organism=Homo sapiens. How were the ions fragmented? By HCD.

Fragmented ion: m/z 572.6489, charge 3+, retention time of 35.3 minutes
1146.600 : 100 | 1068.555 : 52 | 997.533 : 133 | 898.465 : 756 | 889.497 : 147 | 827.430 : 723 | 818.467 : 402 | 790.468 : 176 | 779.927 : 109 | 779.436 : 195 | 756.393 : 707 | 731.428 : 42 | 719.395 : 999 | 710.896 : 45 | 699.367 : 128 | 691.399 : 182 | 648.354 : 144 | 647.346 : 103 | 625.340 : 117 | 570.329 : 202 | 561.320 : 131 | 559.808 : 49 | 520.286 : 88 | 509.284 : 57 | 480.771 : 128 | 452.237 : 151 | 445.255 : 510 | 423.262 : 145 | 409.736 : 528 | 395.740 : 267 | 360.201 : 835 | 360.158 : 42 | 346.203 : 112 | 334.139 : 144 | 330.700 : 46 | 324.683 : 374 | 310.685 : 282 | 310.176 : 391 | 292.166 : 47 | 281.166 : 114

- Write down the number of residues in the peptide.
  Residues: 16.

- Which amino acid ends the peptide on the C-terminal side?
  Lysine, K.

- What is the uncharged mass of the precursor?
  Subtract 1.00728 from the m/z and multiply the result by 3: 1714.925 Da.

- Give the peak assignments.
  310.176 -> y2; 423.262 -> y3; 570.329 -> y4; 699.367 -> y5; 756.393 -> y6; 827.430 -> y7; 898.465 -> y8; 997.533 -> y9; 710.896 -> y13++; 779.436 -> y14++; 452.237 -> b4; 648.354 -> b6; 324.683 -> b6++; 719.395 -> b7; 360.201 -> b7++; 818.467 -> b8; 409.736 -> b8++; 889.497 -> b9; 445.255 -> b9++; 480.771 -> b10++; 509.284 -> b11++; 1146.600 -> b12; 647.346 -> b13++; 292.166 -> y2-H2O; 691.399 -> a7; 790.468 -> a8; 334.139 -> internal GEF

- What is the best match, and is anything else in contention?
  SAHRPVAVAAGEFLYK (99%)

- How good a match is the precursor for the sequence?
  The error is +5.5 ppm relative to the theoretical m/z of 572.6458.

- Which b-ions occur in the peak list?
  b4, b6, b7, b8, b9, b10, b11, b12 and b13.

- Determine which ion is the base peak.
  That's b7 at m/z 719.395, in other words the first 7 residues (SAHRPVA), charge 1+.

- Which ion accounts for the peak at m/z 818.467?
  Identity of m/z 818.467: b8 - the first 8 residues (SAHRPVAV), charge 1+.